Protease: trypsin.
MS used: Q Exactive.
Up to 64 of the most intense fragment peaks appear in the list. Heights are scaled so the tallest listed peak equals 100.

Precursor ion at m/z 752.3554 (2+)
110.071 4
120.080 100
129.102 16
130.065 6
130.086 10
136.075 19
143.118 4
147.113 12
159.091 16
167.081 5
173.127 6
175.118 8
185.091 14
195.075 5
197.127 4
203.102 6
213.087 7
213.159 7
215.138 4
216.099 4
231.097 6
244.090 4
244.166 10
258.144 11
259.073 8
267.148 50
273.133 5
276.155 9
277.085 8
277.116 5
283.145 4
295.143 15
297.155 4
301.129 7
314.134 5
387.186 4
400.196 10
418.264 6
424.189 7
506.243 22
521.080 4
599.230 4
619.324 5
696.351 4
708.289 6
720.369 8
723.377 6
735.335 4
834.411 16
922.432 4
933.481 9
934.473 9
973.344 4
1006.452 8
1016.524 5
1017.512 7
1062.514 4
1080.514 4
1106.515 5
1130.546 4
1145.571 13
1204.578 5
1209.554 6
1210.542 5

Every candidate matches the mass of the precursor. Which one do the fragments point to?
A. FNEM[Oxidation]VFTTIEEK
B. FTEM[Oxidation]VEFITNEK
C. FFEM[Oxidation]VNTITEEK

C
b and y ions with a match: 4 for A, 2 for B and 11 for C.

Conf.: 0.99
Peaks accounted for:
- y1 +K, 147.113
- y2 +E, 276.155
- y4 +TE, 506.243
- y5 +I, 619.324
- y6 +T, 720.369
- y7 +N, 834.411
- y8 +V, 933.481
- y9 +M[Oxidation], 1080.514
- y10 +E, 1209.554
- b2 +FF, 295.143
- b3 +E, 424.189
- y1-H2O, 129.102
- y1-NH3, 130.086
- y2-H2O, 258.144
- y3-H2O, 387.186
- y9-CH4SO, 1016.524
- y9-H2O, 1062.514
- b10-H2O, 1210.542
- a2, 267.148
- internal TI-H2O, 197.127
- internal TE-CO, 203.102
- internal TE-H2O, 213.087
- internal TI, 215.138
- internal TE, 231.097
- internal EM[Oxidation]-H2O, 259.073
- internal EM[Oxidation], 277.085
- internal FE, 277.116
- Imm-F, 120.080